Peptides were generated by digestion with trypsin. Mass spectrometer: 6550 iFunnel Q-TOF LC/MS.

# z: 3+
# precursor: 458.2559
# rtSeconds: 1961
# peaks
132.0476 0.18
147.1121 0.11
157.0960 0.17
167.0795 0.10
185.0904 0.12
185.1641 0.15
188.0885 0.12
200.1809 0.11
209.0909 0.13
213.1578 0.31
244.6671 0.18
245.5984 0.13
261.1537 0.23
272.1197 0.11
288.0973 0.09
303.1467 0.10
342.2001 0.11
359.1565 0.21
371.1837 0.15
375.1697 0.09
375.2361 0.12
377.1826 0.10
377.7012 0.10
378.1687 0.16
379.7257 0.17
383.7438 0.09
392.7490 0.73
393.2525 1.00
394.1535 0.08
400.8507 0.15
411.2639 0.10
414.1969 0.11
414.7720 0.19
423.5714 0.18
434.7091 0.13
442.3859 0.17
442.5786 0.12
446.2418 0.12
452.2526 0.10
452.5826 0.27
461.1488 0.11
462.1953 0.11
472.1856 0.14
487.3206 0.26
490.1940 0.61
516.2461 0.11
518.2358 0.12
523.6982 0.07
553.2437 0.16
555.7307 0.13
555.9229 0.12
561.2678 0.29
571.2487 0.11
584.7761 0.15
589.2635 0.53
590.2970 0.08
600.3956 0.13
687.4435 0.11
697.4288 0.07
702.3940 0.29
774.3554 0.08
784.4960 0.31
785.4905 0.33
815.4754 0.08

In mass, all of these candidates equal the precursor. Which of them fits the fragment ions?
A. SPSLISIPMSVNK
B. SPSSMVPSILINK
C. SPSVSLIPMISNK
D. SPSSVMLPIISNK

Best fit: B
Totals of matched b and y ions: 4 for A, 11 for B, 4 for C and 8 for D.

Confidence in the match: very high
Matched peaks:
y(1) 147.1121
a(2) 157.0960
b(2)-H2O 167.0795
b(2) 185.0904
y(2) 261.1537
b(3) 272.1197
b(4) 359.1565
y(7)-H2O²⁺ 383.7438
y(7)²⁺ 392.7490
precursor-H2O³⁺ 452.2526
precursor-NH3³⁺ 452.5826
b(5)-H2O 472.1856
y(4) 487.3206
b(5) 490.1940
a(6) 561.2678
b(6)-H2O 571.2487
b(6) 589.2635
y(6) 687.4435
y(7) 784.4960